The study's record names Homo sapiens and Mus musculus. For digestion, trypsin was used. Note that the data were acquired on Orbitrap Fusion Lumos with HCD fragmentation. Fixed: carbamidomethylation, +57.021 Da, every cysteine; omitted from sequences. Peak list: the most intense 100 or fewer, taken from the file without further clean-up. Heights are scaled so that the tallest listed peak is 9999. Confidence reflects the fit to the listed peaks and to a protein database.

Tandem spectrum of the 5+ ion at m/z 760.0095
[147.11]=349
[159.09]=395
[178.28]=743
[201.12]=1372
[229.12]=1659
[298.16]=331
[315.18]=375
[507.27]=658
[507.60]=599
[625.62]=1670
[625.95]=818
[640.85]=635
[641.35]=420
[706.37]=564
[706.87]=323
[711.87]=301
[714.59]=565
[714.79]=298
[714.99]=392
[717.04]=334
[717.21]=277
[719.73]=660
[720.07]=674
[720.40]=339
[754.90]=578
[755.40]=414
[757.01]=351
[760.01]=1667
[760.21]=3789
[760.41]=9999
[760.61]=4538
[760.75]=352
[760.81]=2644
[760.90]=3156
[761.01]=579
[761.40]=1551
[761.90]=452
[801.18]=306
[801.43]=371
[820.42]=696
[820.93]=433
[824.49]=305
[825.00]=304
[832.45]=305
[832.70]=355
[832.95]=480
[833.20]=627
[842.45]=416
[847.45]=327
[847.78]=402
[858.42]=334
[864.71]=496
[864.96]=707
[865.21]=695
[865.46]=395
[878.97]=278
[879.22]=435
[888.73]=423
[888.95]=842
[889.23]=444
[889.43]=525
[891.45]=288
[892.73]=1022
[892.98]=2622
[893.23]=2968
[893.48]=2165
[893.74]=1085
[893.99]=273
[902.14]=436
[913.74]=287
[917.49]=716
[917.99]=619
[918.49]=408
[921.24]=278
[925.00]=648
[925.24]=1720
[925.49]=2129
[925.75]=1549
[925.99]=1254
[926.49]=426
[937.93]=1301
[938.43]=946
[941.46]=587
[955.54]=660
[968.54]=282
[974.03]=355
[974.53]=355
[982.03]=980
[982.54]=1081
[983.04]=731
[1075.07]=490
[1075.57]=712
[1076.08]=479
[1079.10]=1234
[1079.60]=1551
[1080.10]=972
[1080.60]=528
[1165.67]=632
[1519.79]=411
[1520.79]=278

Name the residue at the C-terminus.
Lysine [K].

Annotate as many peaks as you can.
147.11 -> y1 | 159.09 -> immonium W | 201.12 -> a2 | 229.12 -> b2 | 507.27 -> y13+++ | 507.60 -> y13+++ iso1 | 711.87 -> y12++ | 719.73 -> y18+++ | 720.07 -> y18+++ iso1 | 720.40 -> y18+++ iso2 | 754.90 -> b13++ | 755.40 -> b13++ iso1 | 760.01 -> prec^5 | 760.21 -> prec^5 iso1 | 760.41 -> prec^5 iso2 | 760.61 -> prec^5 iso3 | 801.43 -> y20+++ | 820.42 -> b14++ | 820.93 -> b14++ iso1 | 917.49 -> y15++ | 917.99 -> y15++ iso1 | 918.49 -> y15++ iso2 | 925.49 -> b16++ | 925.99 -> b16++ iso1 | 926.49 -> b16++ iso2 | 974.03 -> y16++ | 974.53 -> y16++ iso1 | 982.03 -> b17++ | 982.54 -> b17++ iso1 | 983.04 -> b17++ iso2 | 1075.07 -> b18++ | 1075.57 -> b18++ iso1 | 1076.08 -> b18++ iso2 | 1079.10 -> y18++ | 1079.60 -> y18++ iso1 | 1080.10 -> y18++ iso2 | 1080.60 -> y18++ iso3 | 1519.79 -> y13 | 1520.79 -> y13 iso1

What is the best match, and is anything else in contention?
  VELQQGLRAVYHNMPLIWKPGYLDRALQVMEK 99%